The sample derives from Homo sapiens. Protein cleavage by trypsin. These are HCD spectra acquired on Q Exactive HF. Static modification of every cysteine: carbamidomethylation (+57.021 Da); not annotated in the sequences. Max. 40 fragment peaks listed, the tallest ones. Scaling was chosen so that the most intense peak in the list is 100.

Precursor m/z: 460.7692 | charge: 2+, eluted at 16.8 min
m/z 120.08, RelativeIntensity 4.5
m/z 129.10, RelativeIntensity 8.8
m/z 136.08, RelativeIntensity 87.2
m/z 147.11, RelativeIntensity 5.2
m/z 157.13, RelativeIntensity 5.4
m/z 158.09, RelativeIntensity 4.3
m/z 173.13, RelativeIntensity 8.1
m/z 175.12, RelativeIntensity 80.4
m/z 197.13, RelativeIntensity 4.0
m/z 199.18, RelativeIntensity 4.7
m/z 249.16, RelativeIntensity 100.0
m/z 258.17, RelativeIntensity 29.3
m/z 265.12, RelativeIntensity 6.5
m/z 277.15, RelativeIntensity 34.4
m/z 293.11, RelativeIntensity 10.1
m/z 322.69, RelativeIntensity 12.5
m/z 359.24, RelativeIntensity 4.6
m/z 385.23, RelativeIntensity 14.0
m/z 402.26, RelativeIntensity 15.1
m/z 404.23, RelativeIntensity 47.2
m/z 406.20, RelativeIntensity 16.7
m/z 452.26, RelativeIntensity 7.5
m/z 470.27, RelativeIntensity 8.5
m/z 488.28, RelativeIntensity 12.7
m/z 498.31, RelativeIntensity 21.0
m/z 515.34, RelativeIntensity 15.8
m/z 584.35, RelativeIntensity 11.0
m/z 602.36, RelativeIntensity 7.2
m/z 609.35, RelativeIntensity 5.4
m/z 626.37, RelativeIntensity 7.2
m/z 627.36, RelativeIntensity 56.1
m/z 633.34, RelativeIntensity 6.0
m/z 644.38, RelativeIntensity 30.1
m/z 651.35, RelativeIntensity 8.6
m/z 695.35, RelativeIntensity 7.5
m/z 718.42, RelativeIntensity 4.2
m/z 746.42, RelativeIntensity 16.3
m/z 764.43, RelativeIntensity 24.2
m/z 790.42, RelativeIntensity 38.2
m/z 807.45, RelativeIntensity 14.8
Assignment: IYEIARR - 50%; or LYEIARR - 50%
The sequence fits with Ile and with Leu.
Observed mass: 919.524 Da
Ion assignments (top candidate): 175.12: y1 +R, 402.26: y3 +AR, 515.34: y4 +I, 258.17: y4^2, 644.38: y5 +E, 322.69: y5^2, 807.45: y6 +Y, 404.23: y6^2, 277.15: b2 +IY, 406.20: b3 +E, 746.42: b6 +IAR, 158.09: y1-NH3, 385.23: y3-NH3, 498.31: y4-NH3, 626.37: y5-H2O, 627.36: y5-NH3, 790.42: y6-NH3, 249.16: a2, 718.42: a6, 452.26: p-NH3^2, 265.12: int YE-CO, 293.11: int YE, 470.27: int EIAR, 136.08: Imm-Y